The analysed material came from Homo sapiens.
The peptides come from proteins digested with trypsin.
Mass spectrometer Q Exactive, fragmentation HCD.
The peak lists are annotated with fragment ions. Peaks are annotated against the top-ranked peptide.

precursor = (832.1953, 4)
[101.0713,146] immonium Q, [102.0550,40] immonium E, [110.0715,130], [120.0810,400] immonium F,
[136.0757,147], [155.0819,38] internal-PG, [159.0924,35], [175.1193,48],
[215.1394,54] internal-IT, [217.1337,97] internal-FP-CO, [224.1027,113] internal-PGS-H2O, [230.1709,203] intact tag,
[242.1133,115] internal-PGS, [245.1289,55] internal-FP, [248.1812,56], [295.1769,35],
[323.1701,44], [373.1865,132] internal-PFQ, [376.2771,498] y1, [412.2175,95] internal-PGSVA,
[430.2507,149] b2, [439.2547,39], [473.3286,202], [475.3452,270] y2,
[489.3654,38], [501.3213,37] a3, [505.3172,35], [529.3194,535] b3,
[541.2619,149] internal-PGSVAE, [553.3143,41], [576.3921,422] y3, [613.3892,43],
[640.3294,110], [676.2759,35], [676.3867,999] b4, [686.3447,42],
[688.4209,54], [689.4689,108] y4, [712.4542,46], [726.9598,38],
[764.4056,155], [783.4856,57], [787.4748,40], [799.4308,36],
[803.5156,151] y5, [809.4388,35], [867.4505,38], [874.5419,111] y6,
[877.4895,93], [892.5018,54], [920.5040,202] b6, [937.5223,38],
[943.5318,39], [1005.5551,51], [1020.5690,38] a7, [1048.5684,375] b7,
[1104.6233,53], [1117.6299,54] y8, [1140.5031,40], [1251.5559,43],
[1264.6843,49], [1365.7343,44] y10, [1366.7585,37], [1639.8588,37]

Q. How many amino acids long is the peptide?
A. 26 residues in total.

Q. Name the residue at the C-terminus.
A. K, that is, lysine.

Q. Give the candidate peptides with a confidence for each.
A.
#1 [TMT6plex]-EAVFPFQPGSVAEVC[Carbamidomethyl]ITFDQANLTVK[TMT6plex] (secure, 99%)

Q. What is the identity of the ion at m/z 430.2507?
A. For m/z 430.2507, the assignment is b2: the first 2 residues (EA), charge 1+.

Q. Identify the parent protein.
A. Galectin-1 (LGALS1, P09382), residues 75 to 100.

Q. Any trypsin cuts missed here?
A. No missed cleavages.